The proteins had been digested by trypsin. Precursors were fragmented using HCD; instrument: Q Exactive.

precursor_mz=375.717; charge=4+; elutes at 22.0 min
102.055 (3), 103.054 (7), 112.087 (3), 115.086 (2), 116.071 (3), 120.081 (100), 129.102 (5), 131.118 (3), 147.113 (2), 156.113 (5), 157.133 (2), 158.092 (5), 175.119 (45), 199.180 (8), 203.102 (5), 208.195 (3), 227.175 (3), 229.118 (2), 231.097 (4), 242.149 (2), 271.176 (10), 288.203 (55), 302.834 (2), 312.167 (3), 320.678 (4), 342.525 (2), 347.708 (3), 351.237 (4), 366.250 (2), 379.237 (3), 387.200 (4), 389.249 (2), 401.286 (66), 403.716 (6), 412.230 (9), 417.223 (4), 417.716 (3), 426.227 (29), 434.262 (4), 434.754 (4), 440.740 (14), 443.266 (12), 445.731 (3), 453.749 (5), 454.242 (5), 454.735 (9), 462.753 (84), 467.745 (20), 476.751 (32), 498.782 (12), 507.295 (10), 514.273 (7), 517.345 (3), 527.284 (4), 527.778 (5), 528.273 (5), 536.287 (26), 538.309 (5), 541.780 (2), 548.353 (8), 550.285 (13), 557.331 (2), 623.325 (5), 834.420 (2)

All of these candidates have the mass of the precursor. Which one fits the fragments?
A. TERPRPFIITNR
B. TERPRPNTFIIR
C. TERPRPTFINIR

B: TERPRPNTFIIR. Number of matched b and y ions: 5 for A, 11 for B and 6 for C.

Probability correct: 99%
Assignments:
- imm. E, 102.055
- imm. R-NH3, 112.087
- imm. F, 120.081
- y1-NH3, 158.092
- y1, 175.119
- internal-II-CO, 199.180
- a2, 203.102
- internal-II, 227.175
- b2, 231.097
- y2-NH3, 271.176
- y2, 288.203
- b5-NH3^2, 312.167
- b5^2, 320.678
- b3, 387.200
- y3, 401.286
- b7-H2O^2, 417.223
- b7-NH3^2, 417.716
- b7^2, 426.227
- b8-H2O^2, 467.745
- b8^2, 476.751
- y4, 548.353
- b9^2, 550.285
- y9^2, 557.331
- b5-NH3, 623.325
- b7-NH3, 834.420